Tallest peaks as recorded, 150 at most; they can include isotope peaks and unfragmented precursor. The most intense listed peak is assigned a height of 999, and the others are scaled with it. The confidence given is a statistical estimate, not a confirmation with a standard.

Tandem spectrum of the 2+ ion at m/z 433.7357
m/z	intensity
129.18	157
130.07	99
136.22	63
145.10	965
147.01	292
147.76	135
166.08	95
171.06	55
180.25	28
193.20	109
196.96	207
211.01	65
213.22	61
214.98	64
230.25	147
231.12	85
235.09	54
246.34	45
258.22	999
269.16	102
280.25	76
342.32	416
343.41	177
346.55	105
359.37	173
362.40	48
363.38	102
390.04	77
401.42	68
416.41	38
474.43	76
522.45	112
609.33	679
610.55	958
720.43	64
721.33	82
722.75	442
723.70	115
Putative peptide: SGITDFVK (confidence 0.99)
Elemental formula: C39H63N9O13
Monoisotopic mass: 865.4545 Da
Error: +2.7 ppm
Intensity explained: 54%
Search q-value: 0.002
Order not shown by the fragments: S1-G2
Interpreted peaks:
- b_3, 258.22
- b_2, 145.10
- y_5, 609.33
- y_6, 722.75
- y_1, 147.01
- b_4, 359.37
- y_1-18, 129.18
- a_3, 230.25
- y_6 13C, 723.70
- b_5, 474.43
- b_7, 720.43
- y_2, 246.34

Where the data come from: Material from Mus musculus was analysed. Digestion protease: trypsin. The instrument was LTQ Orbitrap Elite, and the fragmentation method was CID. Fragments were measured at unit resolution, so match them within 0.5 m/z.